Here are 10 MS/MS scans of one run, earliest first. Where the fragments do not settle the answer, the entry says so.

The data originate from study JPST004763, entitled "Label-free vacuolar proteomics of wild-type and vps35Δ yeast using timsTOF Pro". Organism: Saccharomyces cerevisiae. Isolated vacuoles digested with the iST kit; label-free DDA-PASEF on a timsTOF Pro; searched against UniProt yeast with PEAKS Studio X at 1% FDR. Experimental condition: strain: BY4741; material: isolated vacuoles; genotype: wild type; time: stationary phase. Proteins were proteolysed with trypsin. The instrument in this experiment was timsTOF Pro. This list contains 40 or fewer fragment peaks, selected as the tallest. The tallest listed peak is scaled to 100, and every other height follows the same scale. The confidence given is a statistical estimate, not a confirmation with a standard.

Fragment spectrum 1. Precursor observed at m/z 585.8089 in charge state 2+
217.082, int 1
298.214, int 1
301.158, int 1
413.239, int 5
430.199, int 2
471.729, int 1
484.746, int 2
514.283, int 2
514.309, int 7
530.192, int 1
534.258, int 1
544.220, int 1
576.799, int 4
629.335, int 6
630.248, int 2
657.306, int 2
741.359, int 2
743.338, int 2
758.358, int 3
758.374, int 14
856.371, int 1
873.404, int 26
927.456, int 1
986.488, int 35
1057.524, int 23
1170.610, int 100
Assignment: LALDEDNRPK
Confidence: 0.99
Calculated monoisotopic mass: 1169.6041 Da | Share of listed intensity explained: 92% | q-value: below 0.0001 | Source protein: Oxysterol-binding protein homolog 1 (SWH1, P35845) | Order taken from the database: N7-R8, P9-K10
Marked peaks: 298.214 [b3] | 413.239 [b4] | 484.746 [y8-H2O 2+] | 514.309 [y4] | 576.799 [precursor-H2O 2+] | 629.335 [y5] | 657.306 [b6] | 758.374 [y6] | 856.371 [y7-NH3] | 873.404 [y7] | 927.456 [b8] | 986.488 [y8] | 1057.524 [y9] | 1170.610 [precursor]

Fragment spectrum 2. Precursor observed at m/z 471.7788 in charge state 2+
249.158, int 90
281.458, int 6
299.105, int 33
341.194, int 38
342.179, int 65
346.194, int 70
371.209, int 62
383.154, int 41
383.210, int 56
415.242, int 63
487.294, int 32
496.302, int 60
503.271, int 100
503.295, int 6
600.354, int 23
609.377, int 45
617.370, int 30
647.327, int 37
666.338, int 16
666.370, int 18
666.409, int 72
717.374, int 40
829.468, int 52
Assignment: LYGLIHAR
Confidence: 0.99
Calculated monoisotopic mass: 941.5447 Da | Share of listed intensity explained: 41% | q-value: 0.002 | Order taken from the database: H6-R8
Marked peaks: 249.158 [a2] | 383.210 [y3] | 415.242 [y7 2+] | 496.302 [y4] | 609.377 [y5] | 666.409 [y6] | 829.468 [y7]

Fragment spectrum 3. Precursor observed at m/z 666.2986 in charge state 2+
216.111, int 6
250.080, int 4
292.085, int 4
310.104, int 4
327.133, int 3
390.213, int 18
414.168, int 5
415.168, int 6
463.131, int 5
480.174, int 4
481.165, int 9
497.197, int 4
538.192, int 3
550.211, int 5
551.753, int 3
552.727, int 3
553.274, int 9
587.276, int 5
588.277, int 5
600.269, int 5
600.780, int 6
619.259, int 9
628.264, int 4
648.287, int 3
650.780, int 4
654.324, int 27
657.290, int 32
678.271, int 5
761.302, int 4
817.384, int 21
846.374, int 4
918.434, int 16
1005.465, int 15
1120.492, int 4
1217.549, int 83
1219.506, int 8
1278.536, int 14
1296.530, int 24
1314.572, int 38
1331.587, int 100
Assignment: NPDSTYTYGWK
Confidence: 0.99
Calculated monoisotopic mass: 1330.5830 Da | Share of listed intensity explained: 66% | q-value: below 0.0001 | Source protein: Vacuolar zinc transporter COT1 (COT1, P32798) | Order taken from the database: G9-K11
Marked peaks: 310.104 [b3-NH3] | 327.133 [b3] | 390.213 [y3] | 497.197 [b5-H2O] | 553.274 [y4] | 600.269 [y10-H2O 2+] | 654.324 [y5] | 657.290 [precursor-H2O 2+] | 678.271 [b6] | 761.302 [b7-H2O] | 817.384 [y6] | 918.434 [y7] | 1005.465 [y8] | 1120.492 [y9] | 1217.549 [y10] | 1331.587 [precursor]

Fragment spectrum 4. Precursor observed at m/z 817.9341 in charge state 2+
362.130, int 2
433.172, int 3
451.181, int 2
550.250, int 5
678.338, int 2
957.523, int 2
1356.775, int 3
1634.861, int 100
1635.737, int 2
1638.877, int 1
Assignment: YDTAVKPVIDDATVK
Confidence: 0.90
Calculated monoisotopic mass: 1633.8563 Da | Share of listed intensity explained: 97% | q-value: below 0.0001 | Source protein: Outer spore wall assembly protein SHE10 (SHE10, P53075) | Order taken from the database: Y1-D2, T3-A4, P7-K15
Marked peaks: 362.130 [b3-H2O] | 433.172 [b4-H2O] | 451.181 [b4] | 550.250 [b5] | 678.338 [b6] | 957.523 [y9] | 1356.775 [y13] | 1634.861 [precursor]

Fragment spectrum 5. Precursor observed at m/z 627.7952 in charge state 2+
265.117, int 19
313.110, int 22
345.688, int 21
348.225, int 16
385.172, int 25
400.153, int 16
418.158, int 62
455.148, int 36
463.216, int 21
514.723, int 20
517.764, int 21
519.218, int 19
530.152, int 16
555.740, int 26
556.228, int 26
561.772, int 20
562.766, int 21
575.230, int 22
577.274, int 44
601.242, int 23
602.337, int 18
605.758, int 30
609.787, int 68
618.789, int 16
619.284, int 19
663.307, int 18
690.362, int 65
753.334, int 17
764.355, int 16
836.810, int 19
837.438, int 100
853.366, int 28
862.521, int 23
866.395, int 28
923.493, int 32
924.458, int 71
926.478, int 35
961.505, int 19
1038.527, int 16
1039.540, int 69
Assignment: DSQSFLDDTVK
Confidence: 0.90
Calculated monoisotopic mass: 1253.5776 Da | Share of listed intensity explained: 41% | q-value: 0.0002 | Source protein: Activator of stress genes 1 (ASG1, P40467) | Order taken from the database: D1-Q3, D7-K11
Marked peaks: 313.110 [b3-H2O] | 345.688 [y6 2+] | 400.153 [b4-H2O] | 418.158 [b4] | 463.216 [SFLD internal] | 517.764 [y9-H2O 2+] | 561.772 [y10-NH3 2+] | 577.274 [y5] | 618.789 [precursor-H2O 2+] | 619.284 [precursor-NH3 2+] | 690.362 [y6] | 837.438 [y7] | 924.458 [y8]

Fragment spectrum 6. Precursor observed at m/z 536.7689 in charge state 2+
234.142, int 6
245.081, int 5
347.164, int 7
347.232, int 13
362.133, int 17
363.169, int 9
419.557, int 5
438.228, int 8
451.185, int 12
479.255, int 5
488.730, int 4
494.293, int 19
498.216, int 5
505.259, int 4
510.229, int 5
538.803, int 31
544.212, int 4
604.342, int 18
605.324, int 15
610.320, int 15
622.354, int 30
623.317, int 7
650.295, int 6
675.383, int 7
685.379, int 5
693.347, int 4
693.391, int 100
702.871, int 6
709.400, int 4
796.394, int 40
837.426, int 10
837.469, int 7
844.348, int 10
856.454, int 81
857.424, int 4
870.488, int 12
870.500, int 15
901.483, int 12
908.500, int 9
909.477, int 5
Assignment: DTYAQFLSK
Confidence: 0.99
Calculated monoisotopic mass: 1071.5237 Da | Share of listed intensity explained: 55% | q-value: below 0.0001 | Source protein: Vacuolar protein sorting-associated protein 30 (VPS30, Q02948) | Order taken from the database: S8-K9
Marked peaks: 234.142 [y2] | 347.232 [y3] | 362.133 [b3-H2O] | 451.185 [b4] | 479.255 [y8 2+] | 494.293 [y4] | 604.342 [y5-H2O] | 605.324 [y5-NH3] | 622.354 [y5] | 675.383 [y6-H2O] | 693.391 [y6] | 856.454 [y7]

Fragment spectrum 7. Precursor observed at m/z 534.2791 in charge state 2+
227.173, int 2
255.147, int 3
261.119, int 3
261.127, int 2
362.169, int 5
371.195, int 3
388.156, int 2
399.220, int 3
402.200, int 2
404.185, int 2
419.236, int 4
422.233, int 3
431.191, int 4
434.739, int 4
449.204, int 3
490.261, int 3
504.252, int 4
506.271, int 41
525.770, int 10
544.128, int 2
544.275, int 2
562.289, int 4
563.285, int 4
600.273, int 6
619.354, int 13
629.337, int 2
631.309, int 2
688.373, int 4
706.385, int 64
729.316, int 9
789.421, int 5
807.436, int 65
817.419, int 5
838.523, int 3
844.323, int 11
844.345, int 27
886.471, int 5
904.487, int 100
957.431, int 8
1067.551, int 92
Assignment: YPTSISFPR
Confidence: 0.99
Calculated monoisotopic mass: 1066.5447 Da | Share of listed intensity explained: 81% | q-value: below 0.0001 | Source protein: Uncharacterized SVF1-like protein YLR225C (YLR225C, Q05948) | Order taken from the database: F7-R9
Marked peaks: 255.147 [y2-NH3] | 261.127 [b2] | 362.169 [b3] | 399.220 [PTSI internal] | 419.236 [y3] | 431.191 [b4-H2O] | 449.204 [b4] | 506.271 [y4] | 525.770 [precursor-NH3 2+] | 544.275 [b5-H2O] | 562.289 [b5] | 619.354 [y5] | 631.309 [b6-H2O] | 688.373 [y6-H2O] | 706.385 [y6] | 789.421 [y7-H2O] | 807.436 [y7] | 886.471 [y8-H2O] | 904.487 [y8] | 1067.551 [precursor]

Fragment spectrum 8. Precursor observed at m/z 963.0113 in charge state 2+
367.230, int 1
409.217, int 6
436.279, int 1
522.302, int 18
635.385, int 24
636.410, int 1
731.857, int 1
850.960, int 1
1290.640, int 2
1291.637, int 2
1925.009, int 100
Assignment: SHLAIIPQDAQAFEGTVK
Confidence: 0.60
Marked peaks: 409.217 [b4] | 522.302 [b5] | 635.385 [b6] | 850.960 [y16 2+] | 1925.009 [precursor]

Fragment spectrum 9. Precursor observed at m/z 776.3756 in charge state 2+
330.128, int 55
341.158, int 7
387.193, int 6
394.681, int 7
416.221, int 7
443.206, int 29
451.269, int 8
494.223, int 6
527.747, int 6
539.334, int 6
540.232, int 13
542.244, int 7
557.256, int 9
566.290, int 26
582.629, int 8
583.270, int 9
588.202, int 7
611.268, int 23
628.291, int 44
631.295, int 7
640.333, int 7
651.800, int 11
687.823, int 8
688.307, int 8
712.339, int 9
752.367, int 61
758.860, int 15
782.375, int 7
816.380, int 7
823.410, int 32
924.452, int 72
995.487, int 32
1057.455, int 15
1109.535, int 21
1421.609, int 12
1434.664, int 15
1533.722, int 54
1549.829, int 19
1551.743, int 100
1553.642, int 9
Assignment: VDDLNATAWDLYR
Confidence: 0.99
Calculated monoisotopic mass: 1550.7365 Da | Share of listed intensity explained: 68% | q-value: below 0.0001 | Source protein: Aminopeptidase Y (APE3, P37302) | Order taken from the database: V1-D3, L11-R13
Marked peaks: 330.128 [b3] | 443.206 [b4] | 451.269 [y3] | 540.232 [b5-NH3] | 557.256 [b5] | 566.290 [y4] | 611.268 [b6-NH3] | 628.291 [b6] | 752.367 [y5] | 782.375 [b8-H2O] | 823.410 [y6] | 924.452 [y7] | 995.487 [y8] | 1109.535 [y9] | 1434.664 [y12-H2O] | 1551.743 [precursor]

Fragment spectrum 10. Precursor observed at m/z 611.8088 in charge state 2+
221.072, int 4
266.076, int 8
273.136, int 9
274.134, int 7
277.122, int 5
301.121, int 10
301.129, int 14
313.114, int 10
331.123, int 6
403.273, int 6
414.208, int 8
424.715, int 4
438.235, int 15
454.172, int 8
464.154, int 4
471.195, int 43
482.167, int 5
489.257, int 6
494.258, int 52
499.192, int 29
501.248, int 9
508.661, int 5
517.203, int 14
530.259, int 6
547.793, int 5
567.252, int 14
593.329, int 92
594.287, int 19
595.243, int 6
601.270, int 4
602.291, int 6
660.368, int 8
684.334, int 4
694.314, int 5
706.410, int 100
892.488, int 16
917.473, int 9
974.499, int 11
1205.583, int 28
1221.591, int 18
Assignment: ESNWLVEFAK
Confidence: 0.90
Calculated monoisotopic mass: 1221.6030 Da | Share of listed intensity explained: 55% | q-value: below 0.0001 | Source protein: RNA cytidine acetyltransferase (KRE33, P53914) | Order taken from the database: E1-N3, E7-K10
Marked peaks: 301.129 [NW internal] | 313.114 [b3-H2O] | 331.123 [b3] | 438.235 [y7-NH3 2+] | 494.258 [y4] | 499.192 [b4-H2O] | 517.203 [b4] | 593.329 [y5] | 706.410 [y6] | 892.488 [y7]